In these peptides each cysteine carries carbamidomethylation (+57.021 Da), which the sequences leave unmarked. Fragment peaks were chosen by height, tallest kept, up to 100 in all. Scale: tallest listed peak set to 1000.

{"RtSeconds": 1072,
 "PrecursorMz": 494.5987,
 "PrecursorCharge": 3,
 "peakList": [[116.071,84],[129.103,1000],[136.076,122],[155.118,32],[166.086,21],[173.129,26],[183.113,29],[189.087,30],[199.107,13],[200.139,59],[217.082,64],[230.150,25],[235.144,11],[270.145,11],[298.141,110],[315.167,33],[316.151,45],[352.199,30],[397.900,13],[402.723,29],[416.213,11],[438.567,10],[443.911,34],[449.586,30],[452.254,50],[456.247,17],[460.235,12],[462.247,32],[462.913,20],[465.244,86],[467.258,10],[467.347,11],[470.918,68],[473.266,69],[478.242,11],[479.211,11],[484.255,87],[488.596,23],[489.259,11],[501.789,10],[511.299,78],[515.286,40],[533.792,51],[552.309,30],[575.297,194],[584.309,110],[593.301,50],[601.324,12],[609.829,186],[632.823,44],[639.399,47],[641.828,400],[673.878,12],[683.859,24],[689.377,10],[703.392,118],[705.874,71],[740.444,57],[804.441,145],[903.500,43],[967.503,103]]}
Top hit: AKDTVYTKGRVM(ox)P
ID confidence: secure
Other contenders: nothing close
Mods: oxidation on M12; Elemental formula: C64H108N18O20S; Monoisotopic mass: 1480.7708 Da; Precursor mass error: +2.3 ppm; Share of listed intensity explained: 64%; Protein match: Beta-casein (CSN2, P05814); Protein positions: 104-116; Organism: Homo sapiens; Measured neutral mass: 1480.774 Da
Peak labels: y1 116.07, y5 575.30, y6 703.39, y6^2+ 352.20, y7 804.44, y7^2+ 402.72, y8 967.50, y8^2+ 484.26, y9^2+ 533.79, y10^2+ 584.31, y11^2+ 641.83, y12^2+ 705.87, y12^3+ 470.92, b2 200.14, b3 315.17, b4 416.21, b5 515.29, b12^2+ 683.86, y2-CH4SO 199.11, y5-CH4SO 511.30, y7-CH4SO 740.44, y8-CH4SO 903.50, y8-CH4SO^2+ 452.25, y9-CH4SO^2+ 501.79, y11-CH4SO^2+ 609.83, y11-H2O^2+ 632.82, y12-CH4SO^2+ 673.88, b2-NH3 183.11, b3-NH3 298.14, parent-CH4SO^3+ 473.27, parent-H2O^3+ 488.60, DT-CO internal 189.09, DT internal 217.08, TK internal 230.15, DTV internal 316.15, GRVM(ox) internal 460.24, DTVY internal 479.21, immonium Y 136.08

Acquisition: Sample: Homo sapiens. The sample: material: breast milk. The fragments were produced by HCD.